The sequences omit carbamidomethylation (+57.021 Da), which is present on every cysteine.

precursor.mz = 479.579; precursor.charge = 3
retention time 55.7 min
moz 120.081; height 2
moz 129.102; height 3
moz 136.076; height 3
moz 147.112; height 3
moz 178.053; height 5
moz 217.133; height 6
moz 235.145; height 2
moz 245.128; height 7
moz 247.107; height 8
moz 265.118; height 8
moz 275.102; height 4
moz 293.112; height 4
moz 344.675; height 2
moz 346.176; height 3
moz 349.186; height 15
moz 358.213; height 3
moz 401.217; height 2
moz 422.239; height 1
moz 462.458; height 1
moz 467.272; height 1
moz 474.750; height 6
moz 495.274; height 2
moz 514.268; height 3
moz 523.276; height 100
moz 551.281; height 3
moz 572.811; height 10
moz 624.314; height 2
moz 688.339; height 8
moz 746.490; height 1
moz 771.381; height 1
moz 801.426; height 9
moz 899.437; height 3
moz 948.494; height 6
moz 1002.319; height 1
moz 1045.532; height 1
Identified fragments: y(1) at 147.112, y(3) at 422.239, y(4) at 551.281, y(5) at 688.339, y(5)++ at 344.675, y(6) at 801.426, y(6)++ at 401.217, y(7) at 948.494, y(7)++ at 474.750, y(8) at 1045.532, y(8)++ at 523.276, y(8)+++ at 349.186, y(9)++ at 572.811, b(2) at 293.112, y(1)-H2O at 129.102, y(8)-H2O++ at 514.268, b(2)-H2O at 275.102, a(2) at 265.118, int PF-CO at 217.133, int PF at 245.128, int PFL at 358.213, int PFLH at 495.274, int PFLHE at 624.314, int PFLHEF at 771.381, immonium F at 120.081, immonium Y at 136.076
Proposed peptide: EYVPFLHEFQK
Confidence: 99%
Modified residues: none; Chemical formula: C70H97N15O18; Monoisotopic mass: 1435.7136 Da; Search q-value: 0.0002; Taxon: Schizosaccharomyces pombe; Precursor neutral mass: 1435.715 Da; Order not fixed by the main ion series: E1-Y2, F9-Q10

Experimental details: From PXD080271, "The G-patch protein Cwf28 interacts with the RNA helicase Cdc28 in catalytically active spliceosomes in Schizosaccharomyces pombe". Biological source: Schizosaccharomyces pombe. Sample conditions: strain: h- cwf28-TAP::KanMX4; genotype: Cwf28 C-terminally TAP-tagged; material: tandem affinity purification eluate from cells; treatment: bait: Cwf28-TAP; medium: YE + 5S, 32 °C; extract: tandem affinity purification, tryptic digest. The proteins underwent trypsin digestion. How were the spectra acquired? On LTQ Orbitrap Elite, using HCD.